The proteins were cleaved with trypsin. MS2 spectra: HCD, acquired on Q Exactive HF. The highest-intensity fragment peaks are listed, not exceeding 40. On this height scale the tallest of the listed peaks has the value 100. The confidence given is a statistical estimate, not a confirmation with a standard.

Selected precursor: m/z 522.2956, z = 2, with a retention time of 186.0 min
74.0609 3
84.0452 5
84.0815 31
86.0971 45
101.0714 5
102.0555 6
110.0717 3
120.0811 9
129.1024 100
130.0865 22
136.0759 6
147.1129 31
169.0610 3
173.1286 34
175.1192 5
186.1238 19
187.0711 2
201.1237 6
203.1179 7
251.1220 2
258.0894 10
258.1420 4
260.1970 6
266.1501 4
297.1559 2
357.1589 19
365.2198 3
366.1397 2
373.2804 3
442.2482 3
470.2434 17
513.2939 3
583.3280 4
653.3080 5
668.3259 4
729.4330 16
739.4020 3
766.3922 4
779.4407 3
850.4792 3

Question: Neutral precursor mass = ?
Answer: 1042.577 Da, obtained as 2 × (m/z − 1.00728).

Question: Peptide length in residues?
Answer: A total of 9 residues.

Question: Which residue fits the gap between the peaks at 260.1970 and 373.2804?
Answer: Delta = 113.0834; match: leucine or isoleucine (L/I) (residue mass 113.0841).

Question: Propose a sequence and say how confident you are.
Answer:
1) EGKPC[Carbamidomethyl]VLIK [high]

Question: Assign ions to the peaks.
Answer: 84.05 (immonium E-H2O), 84.08 (immonium K-NH3), 86.10 (immonium L/I), 102.06 (a1), 129.10 (y1-H2O), 130.09 (y1-NH3), 147.11 (y1), 169.06 (b2-H2O), 187.07 (b2), 260.20 (y2), 297.16 (b3-H2O), 357.16 (internal PC[Carbamidomethyl]V), 365.22 (y6²⁺), 373.28 (y3), 470.24 (internal PC[Carbamidomethyl]VL), 513.29 (prec-H2O²⁺), 583.33 (internal PC[Carbamidomethyl]VLI), 653.31 (b6-H2O), 729.43 (y6), 766.39 (b7-H2O)

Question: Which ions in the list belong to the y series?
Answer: y1, y2, y3 and y6.

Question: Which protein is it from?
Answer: Sodium/potassium-transporting ATPase subunit beta (ATP1B1, A0ABI7W9M3), residues 171 to 179.